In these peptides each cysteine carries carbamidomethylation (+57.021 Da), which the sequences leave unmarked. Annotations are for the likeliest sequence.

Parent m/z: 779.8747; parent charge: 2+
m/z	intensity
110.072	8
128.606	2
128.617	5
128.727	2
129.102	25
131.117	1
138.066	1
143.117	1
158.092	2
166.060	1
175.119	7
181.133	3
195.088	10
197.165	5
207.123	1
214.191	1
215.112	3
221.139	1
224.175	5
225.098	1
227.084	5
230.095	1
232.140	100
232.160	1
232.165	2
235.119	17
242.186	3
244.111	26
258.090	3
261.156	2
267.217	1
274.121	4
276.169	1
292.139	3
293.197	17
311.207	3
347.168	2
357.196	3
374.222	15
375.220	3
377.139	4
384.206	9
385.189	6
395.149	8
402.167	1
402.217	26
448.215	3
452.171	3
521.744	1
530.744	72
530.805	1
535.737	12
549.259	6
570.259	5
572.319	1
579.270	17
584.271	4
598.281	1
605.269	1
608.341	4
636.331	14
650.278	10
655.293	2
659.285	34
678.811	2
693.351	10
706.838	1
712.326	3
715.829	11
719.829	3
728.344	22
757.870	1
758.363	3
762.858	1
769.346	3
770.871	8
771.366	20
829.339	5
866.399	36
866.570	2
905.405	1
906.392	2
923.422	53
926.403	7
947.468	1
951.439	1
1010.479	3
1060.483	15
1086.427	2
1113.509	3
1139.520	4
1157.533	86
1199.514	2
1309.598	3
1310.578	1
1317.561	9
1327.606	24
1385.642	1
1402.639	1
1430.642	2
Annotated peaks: Imm-H (110.07) | y1-NH3 (158.09) | y1 (175.12) | internal HG (195.09) | internal PH-CO (207.12) | a2 (214.19) | y2-NH3 (215.11) | b2-H2O (224.18) | internal CP-CO (230.10) | y2 (232.14) | internal PH (235.12) | b2 (242.19) | internal CP (258.09) | internal IC (274.12) | internal PHG (292.14) | y3 (347.17) | a3 (374.22) | b3-H2O (384.21) | b3-NH3 (385.19) | internal CPH (395.15) | b3 (402.22) | y4 (448.22) | internal CPHG (452.17) | y10-H2O++ (521.74) | y10++ (530.74) | y5 (549.26) | y11-H2O++ (570.26) | y11++ (579.27) | b11-NH3++ (598.28) | b5 (636.33) | y12-H2O++ (650.28) | y12++ (659.29) | b6 (693.35) | y6 (712.33) | y13++ (715.83) | y7 (769.35) | precursor-H2O++ (770.87) | precursor-NH3++ (771.37) | y8 (866.40) | y9-H2O (905.41) | y9-NH3 (906.39) | y9 (923.42) | b9 (1010.48) | y10 (1060.48) | y11-H2O (1139.52) | y11 (1157.53) | b12-H2O (1309.60) | b12-NH3 (1310.58) | y12 (1317.56) | b12 (1327.61) | y13 (1430.64)
Proposed peptide: KICPHGPGYTTDGR, firm
Monoisotopic mass: 1557.7358 Da
Mass error: -0.6 ppm
Share of listed intensity explained: 77%
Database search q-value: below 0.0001
Protein: Fibrillin-2 (FBN2, P35556)
Organism: Homo sapiens
Measured neutral mass: 1557.735 Da
Residues whose order the peaks leave open: none

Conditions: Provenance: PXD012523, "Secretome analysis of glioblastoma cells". Organism: Homo sapiens. Sample conditions: strain: LN308 glioblastoma cell line; material: conditioned medium (secretome); medium: serum-free DMEM; extract: ethanol-precipitated proteins, tryptic digest. Proteins were digested with trypsin. Instrument used: Q Exactive. Fragmentation used: HCD.